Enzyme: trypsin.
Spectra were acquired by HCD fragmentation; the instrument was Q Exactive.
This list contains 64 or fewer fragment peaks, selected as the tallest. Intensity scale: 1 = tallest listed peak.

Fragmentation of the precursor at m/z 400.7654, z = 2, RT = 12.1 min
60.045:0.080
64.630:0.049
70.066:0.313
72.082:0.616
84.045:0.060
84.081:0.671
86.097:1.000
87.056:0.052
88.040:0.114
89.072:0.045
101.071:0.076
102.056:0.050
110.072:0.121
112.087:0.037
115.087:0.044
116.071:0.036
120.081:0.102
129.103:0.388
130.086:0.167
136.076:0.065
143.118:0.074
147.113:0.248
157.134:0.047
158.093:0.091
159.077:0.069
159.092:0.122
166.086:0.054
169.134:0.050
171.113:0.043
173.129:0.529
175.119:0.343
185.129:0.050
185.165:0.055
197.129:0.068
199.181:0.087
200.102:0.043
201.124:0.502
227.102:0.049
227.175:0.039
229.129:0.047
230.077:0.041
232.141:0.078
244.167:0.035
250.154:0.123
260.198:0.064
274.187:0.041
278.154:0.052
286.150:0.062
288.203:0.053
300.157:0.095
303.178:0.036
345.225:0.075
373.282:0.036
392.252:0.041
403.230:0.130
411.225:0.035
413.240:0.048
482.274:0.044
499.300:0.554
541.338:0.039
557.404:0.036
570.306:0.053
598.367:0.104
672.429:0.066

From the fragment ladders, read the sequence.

The precursor is at m/z 400.7654, its charge is 2+, and its neutral mass is 799.516 Da.

y-ion series, C-terminus onward, starting at 19.018 (water plus a proton):
y1 147.113: +128.095 = K
y2 260.198: +113.085 = L/I
y3 373.282: +113.084 = L/I
y5 557.404: +184.122 = possibly A + L/I
y6 672.429: +115.025 = D
From the final y ion to the full peptide (MH+): 128.09 = K

Reading, N- to C-terminus: KD[184.122 Da]LLK (unresolved stretches are given as masses). L stands for leucine or isoleucine, which have the same mass.

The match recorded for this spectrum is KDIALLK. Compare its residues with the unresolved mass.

- IA: calculated 184.121, observed 184.122
Its calculated mass is 799.517 Da, and the precursor gives 799.516.

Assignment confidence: 0.85
Other candidates: KDLALLK (prob. 0.15)
Peak annotations (best match):
y1 147.113
y2 260.198
y3 373.282
y5 557.404
y6 672.429
b5 541.338
y1-H2O 129.103
y1-NH3 130.086
b2-NH3 227.102
b4-NH3 411.225
p-NH3²⁺ 392.252
internal DIA 300.157
internal DIAL 413.240
K-NH3 immonium 84.081
L/I immonium 86.097
D immonium 88.040